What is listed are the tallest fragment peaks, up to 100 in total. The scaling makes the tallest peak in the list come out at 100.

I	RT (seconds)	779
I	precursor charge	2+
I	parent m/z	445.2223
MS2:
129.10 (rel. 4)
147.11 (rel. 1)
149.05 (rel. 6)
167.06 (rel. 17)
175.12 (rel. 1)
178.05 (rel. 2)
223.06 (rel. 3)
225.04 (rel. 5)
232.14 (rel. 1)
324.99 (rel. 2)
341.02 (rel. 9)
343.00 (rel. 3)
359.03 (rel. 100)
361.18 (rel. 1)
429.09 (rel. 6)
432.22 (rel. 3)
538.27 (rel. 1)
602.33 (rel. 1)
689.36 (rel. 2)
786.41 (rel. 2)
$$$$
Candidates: {"EASGLAEGR": "90%"}
Elemental formula: C35H60N12O15
Calculated mass: 888.4301 Da
Cleavages seen: 6 of 8
Protein: BCL11 transcription factor A (BCL11A, Q9H165)
Residues: 250-258
Taxon: Homo sapiens
Neutral mass: 888.430 Da
Peaks accounted for:
y1 175.12
y2 232.14
y3 361.18
y4 432.22
y6 602.33
y7 689.36

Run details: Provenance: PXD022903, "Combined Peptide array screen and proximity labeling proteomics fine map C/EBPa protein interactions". Sample from Homo sapiens. Sample conditions: strain: NB4; material: cells; extract: neutravidin pulldown of biotinylated proteins; method: BioID, label-free DDA, Q Exactive HF-X. The digest was prepared with trypsin. Ion dissociation was performed by HCD.